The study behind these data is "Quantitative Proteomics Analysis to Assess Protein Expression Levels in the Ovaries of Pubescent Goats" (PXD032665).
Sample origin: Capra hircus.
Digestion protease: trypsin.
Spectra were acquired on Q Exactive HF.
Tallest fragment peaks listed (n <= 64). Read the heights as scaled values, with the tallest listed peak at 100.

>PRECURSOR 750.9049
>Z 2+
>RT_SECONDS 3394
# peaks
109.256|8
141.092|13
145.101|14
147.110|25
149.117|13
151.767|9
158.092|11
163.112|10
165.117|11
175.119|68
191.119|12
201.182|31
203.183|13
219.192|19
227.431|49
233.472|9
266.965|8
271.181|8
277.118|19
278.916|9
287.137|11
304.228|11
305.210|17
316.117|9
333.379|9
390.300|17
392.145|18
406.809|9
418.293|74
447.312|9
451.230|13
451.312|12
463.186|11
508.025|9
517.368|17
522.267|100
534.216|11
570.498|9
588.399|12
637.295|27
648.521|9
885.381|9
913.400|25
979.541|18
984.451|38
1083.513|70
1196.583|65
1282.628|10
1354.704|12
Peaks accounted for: y1 +R at 175.119, y3 +FE at 451.230, y4 +A at 522.267, y5 +N(deam) at 637.295, y7 +FE at 913.400, y8 +A at 984.451, y9 +V at 1083.513, b1 +(itraq8)-I at 418.293, b2 +V at 517.368, b3 +A at 588.399, b6 +FEN(deam) at 979.541, y1-NH3 at 158.092, y2-NH3 at 287.137, a1 at 390.300, internal FE at 277.118, internal FEN(deam) at 392.145, tag ion at 305.210
Plausible peptides:
  (itraq8)-IVAFEN(deam)AFER 0.99
Elemental formula: C62[13C]7H105N16[15N]O20
Bonds covered: 7 of 9